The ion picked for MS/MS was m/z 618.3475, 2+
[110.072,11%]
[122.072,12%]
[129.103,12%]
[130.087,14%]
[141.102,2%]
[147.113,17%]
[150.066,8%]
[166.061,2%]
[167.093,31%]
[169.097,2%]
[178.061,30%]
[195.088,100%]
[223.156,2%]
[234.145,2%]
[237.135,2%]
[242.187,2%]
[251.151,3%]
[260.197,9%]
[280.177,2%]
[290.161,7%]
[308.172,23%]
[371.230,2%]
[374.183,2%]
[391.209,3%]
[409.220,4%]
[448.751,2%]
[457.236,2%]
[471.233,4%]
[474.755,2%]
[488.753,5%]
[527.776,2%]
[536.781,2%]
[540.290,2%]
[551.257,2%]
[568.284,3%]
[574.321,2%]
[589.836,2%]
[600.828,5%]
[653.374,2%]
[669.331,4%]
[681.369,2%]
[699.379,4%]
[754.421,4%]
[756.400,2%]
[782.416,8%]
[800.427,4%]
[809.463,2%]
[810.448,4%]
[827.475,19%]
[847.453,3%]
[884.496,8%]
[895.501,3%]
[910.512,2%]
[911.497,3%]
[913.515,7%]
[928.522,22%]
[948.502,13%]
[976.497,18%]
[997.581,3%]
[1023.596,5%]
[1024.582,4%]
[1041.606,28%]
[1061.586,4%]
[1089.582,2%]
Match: GHLTPRANELK, 99%
Modifications: none | Error: +1.8 ppm | Share of listed intensity explained: 75% | Bonds covered: 8 of 10 | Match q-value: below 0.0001 | Protein: Apolipoprotein A-IV (Apoa4, P06728) | Measured neutral mass: 1234.680 Da | Order taken from the database: P5-R6, A7-N8
Matched peaks:
[110.072,11%] (imm. H)
[122.072,12%] (?)
[129.103,12%] (y1-H2O)
[130.087,14%] (y1-NH3)
[141.102,2%] (?)
[147.113,17%] (y1)
[150.066,8%] (?)
[166.061,2%] (?)
[167.093,31%] (a2)
[169.097,2%] (?)
[178.061,30%] (?)
[195.088,100%] (b2)
[223.156,2%] (HL-CO internal)
[234.145,2%] (?)
[237.135,2%] (?)
[242.187,2%] (y2-H2O)
[251.151,3%] (HL internal)
[260.197,9%] (y2)
[280.177,2%] (a3)
[290.161,7%] (b3-H2O)
[308.172,23%] (b3)
[371.230,2%] (y3-H2O)
[374.183,2%] (?)
[391.209,3%] (b4-H2O)
[409.220,4%] (b4)
[448.751,2%] (?)
[457.236,2%] (?)
[471.233,4%] (RANE internal)
[474.755,2%] (?)
[488.753,5%] (b9++)
[527.776,2%] (?)
[536.781,2%] (b10-NH3++)
[540.290,2%] (?)
[551.257,2%] (?)
[568.284,3%] (PRANE internal)
[574.321,2%] (y5)
[589.836,2%] (y10++)
[600.828,5%] (?)
[653.374,2%] (?)
[669.331,4%] (?)
[681.369,2%] (PRANEL internal)
[699.379,4%] (?)
[754.421,4%] (?)
[756.400,2%] (?)
[782.416,8%] (?)
[800.427,4%] (?)
[809.463,2%] (y7-H2O)
[810.448,4%] (y7-NH3)
[827.475,19%] (y7)
[847.453,3%] (b8)
[884.496,8%] (?)
[895.501,3%] (?)
[910.512,2%] (y8-H2O)
[911.497,3%] (y8-NH3)
[913.515,7%] (?)
[928.522,22%] (y8)
[948.502,13%] (a9)
[976.497,18%] (b9)
[997.581,3%] (?)
[1023.596,5%] (y9-H2O)
[1024.582,4%] (y9-NH3)
[1041.606,28%] (y9)
[1061.586,4%] (a10)
[1089.582,2%] (b10)

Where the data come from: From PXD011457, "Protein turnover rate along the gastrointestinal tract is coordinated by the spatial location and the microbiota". Taxon: Mus musculus. The digestion used trypsin. Fragmented using HCD.